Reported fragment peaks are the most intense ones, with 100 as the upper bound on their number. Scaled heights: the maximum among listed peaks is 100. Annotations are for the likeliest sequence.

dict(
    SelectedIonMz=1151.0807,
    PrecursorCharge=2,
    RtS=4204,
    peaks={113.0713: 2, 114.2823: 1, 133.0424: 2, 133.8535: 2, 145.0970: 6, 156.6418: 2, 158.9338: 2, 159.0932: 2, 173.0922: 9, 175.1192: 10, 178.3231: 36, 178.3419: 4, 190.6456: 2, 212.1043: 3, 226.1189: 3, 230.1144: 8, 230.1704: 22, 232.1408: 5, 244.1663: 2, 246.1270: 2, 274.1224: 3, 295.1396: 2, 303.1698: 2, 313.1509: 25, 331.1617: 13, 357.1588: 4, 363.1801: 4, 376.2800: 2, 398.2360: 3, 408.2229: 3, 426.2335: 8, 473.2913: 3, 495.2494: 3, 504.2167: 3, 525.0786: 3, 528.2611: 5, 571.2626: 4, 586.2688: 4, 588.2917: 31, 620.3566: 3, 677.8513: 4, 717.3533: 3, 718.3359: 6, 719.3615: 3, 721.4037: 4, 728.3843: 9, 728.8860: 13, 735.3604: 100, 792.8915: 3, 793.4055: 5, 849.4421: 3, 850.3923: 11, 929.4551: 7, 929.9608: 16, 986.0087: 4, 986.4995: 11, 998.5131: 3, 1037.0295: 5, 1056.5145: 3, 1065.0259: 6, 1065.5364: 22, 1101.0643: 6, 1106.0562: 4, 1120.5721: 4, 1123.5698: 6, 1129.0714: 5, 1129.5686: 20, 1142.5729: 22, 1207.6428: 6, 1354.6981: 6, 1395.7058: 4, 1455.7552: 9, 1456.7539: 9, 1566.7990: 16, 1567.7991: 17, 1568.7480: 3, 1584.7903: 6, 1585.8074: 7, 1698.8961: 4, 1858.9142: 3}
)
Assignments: y1 +R = 175.1192 | y2 +G = 232.1408 | y3 +M = 363.1801 | y5 +PQ = 588.2917 | y6 +F = 735.3604 | y7 +D = 850.3923 | y8 +K[TMT6plex] = 1207.6428 | y9 +F = 1354.6981 | y9^2 = 677.8513 | y10 +T = 1455.7552 | y10^2 = 728.3843 | y11 +E = 1584.7903 | y11^2 = 792.8915 | y12^2 +L = 849.4421 | y13^2 +C[Carbamidomethyl] = 929.4551 | y14^2 +I = 986.0087 | y16^2 +GT = 1065.0259 | b2 +TA = 173.0922 | b3 +G = 230.1144 | b4 +T = 331.1617 | b7 +IC[Carbamidomethyl]L = 717.3533 | b12 = 1566.7990 | y5-NH3 = 571.2626 | y6-NH3 = 718.3359 | y11-NH3 = 1567.7991 | y16-NH3^2 = 1056.5145 | b3-H2O = 212.1043 | b4-H2O = 313.1509 | b5-H2O = 426.2335 | b6-H2O = 586.2688 | a2 = 145.0970 | prec-NH3^2 = 1142.5729 | int(PQ) = 226.1189 | int(IC[Carbamidomethyl]-CO) = 246.1270 | int(IC[Carbamidomethyl]) = 274.1224 | int(PQM) = 357.1588 | int(K[TMT6plex]D) = 473.2913 | int(FK[TMT6plex]D) = 620.3566 | int(TFK[TMT6plex]D) = 721.4037 | Imm-C(cam) = 133.0424 | cleaved tag = 230.1704 | y10^2+i = 728.8860 | y10+i = 1456.7539
Best candidate: TAGTIC[Carbamidomethyl]LETFK[TMT6plex]DFPQMGR (99%)
Modifications: carbamidomethylation on C6 and a TMT 6/10/11-plex tag on K11 | Elemental formula: C98[13C]4H162N25[15N]O30S2 | Calculated mass: 2300.1496 Da | Precursor mass error: -1.2 ppm | Bonds covered: 15 of 17 | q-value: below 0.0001 | Residues the ladder does not order: T1-A2, P14-Q15

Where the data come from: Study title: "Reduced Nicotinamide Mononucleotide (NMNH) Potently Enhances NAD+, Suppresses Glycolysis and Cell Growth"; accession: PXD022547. Sample from Homo sapiens. Conditions of this sample: material: cultured cells. Cleavage enzyme: trypsin. The spectra come from Orbitrap Fusion Lumos, and fragmentation was by HCD.